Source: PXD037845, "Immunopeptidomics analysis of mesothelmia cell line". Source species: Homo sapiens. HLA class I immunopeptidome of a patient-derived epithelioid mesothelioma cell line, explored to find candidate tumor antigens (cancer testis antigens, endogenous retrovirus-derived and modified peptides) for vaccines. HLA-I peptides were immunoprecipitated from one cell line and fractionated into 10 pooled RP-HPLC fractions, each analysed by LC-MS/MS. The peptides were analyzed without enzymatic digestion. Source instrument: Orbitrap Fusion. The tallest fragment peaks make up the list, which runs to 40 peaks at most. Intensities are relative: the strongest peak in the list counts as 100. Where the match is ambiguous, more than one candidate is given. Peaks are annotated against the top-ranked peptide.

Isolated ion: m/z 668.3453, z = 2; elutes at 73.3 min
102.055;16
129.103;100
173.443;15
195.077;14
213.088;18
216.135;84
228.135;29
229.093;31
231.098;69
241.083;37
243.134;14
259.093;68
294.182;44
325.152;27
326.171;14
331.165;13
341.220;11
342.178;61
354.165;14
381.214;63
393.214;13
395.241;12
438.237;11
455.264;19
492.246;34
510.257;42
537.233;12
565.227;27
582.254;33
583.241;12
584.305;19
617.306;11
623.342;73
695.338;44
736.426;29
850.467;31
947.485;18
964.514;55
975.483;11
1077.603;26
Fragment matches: 102.06 [a1]; 216.14 [int SK]; 228.14 [int IN]; 229.09 [int NN]; 231.10 [a2]; 241.08 [b2-18]; 243.13 [int EI]; 259.09 [b2]; 294.18 [y2]; 341.22 [int NIL]; 342.18 [int INN]; 354.17 [b3-18]; 381.21 [y3]; 455.26 [int INNI]; 492.25 [y4-18]; 510.26 [y4]; 582.25 [b5-18]; 583.24 [b5-17]; 623.34 [y5]; 695.34 [b6-18]; 736.43 [y6]; 850.47 [y7]; 947.49 [y8-17]; 964.51 [y8]; 1077.60 [y9]
Peptide candidates:
#1 EEINNILESKF	99%
Modifications: none | Precursor mass error: +3.2 ppm | Intensity explained: 75% | Bonds covered: 8 of 10 | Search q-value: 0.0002 | Precursor neutral mass: 1334.676 Da